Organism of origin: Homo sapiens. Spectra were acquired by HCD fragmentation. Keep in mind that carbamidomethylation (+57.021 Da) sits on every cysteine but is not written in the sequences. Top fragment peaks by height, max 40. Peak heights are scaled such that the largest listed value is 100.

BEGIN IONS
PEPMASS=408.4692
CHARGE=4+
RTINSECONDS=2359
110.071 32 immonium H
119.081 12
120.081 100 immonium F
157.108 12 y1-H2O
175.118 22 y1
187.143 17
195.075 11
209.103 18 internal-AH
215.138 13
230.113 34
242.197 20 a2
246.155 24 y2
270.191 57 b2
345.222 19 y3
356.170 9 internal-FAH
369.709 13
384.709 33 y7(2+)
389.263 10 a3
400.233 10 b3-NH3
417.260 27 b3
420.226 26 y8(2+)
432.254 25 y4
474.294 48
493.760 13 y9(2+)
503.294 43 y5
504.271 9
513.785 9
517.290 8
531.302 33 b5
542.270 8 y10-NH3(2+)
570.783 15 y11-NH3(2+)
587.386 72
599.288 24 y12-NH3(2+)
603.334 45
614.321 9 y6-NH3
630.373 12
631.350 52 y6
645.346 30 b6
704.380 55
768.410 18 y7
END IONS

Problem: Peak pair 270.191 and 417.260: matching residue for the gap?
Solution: The residue mass of phenylalanine (F) is 147.068, which matches the gap of 147.069.

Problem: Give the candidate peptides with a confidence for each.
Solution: RLFGGNFAHQASVAR - almost certain, 99%

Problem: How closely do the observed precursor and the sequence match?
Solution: Calc. m/z 408.4695, error -0.7 ppm.

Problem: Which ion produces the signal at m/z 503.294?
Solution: Peak at m/z 503.294, assigned y5: the last 5 residues (ASVAR), charge 1+.